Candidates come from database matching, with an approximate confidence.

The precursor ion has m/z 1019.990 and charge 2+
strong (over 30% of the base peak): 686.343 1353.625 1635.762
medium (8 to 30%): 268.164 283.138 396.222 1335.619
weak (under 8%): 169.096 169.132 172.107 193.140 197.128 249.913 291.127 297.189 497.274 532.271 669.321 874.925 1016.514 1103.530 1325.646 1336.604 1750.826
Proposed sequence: not identified
Measured neutral mass: 2037.965 Da

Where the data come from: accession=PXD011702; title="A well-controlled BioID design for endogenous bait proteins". The sample comes from Homo sapiens. Conditions of this sample: strain: HCT116; material: cells; treatment: doxorubicin and biotin; dose: doxorubicin 1 µM; biotin 50 µM; time: 24 h; medium: McCoy's 5A with dialyzed FBS; extract: streptavidin enrichment of biotinylated proteins. Peptides were produced with trypsin as the protease. MS/MS acquired on Q Exactive. These are deconvoluted peaks, so an ion of higher charge, the precursor included, can appear at its 1+ m/z.